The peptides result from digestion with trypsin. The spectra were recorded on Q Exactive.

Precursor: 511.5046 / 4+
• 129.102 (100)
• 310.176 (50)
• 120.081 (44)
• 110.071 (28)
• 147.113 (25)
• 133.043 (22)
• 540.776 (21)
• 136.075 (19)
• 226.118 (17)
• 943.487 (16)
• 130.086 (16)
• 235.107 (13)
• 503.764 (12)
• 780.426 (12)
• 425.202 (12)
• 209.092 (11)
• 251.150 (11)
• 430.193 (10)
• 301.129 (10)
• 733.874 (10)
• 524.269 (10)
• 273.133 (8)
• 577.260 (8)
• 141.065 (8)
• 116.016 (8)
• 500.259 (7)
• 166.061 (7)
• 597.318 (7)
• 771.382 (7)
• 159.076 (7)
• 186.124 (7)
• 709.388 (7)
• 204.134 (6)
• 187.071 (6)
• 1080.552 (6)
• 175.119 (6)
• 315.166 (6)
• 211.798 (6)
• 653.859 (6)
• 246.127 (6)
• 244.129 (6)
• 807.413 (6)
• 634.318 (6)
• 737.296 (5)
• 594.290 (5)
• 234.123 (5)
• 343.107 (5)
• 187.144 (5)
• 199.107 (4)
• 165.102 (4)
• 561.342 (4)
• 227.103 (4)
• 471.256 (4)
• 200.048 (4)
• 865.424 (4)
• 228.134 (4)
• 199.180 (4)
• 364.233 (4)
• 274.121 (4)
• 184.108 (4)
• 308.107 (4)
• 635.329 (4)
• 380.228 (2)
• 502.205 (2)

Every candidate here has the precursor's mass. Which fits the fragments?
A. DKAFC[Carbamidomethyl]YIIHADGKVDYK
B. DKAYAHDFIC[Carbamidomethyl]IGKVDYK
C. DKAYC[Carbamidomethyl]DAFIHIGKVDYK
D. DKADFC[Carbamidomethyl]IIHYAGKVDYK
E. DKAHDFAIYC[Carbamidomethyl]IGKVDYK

D, sequence DKADFC[Carbamidomethyl]IIHYAGKVDYK.

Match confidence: 99%
Assigned peaks: 110.071 is imm H; 120.081 is imm F; 129.102 is y1-H2O; 130.086 is y1-NH3; 133.043 is imm C(cam); 136.075 is imm Y; 147.113 is y1; 159.076 is internal AD-CO; 186.124 is internal GK; 187.071 is internal AD; 226.118 is b2-H2O; 227.103 is b2-NH3; 235.107 is internal YA; 244.129 is b2; 246.127 is internal C[Carbamidomethyl]I-CO; 251.150 is internal IH; 273.133 is internal HY-CO; 274.121 is internal C[Carbamidomethyl]I; 301.129 is internal HY; 308.107 is internal FC[Carbamidomethyl]; 310.176 is y2; 315.166 is b3; 364.233 is internal IIH; 425.202 is y3; 430.193 is b4; 524.269 is y4; 540.776 is y9++; 577.260 is b5; 597.318 is y10++; 653.859 is y11++; 709.388 is y6; 733.874 is y12++; 737.296 is b6; 780.426 is y7; 807.413 is y13++; 943.487 is y8; 1080.552 is y9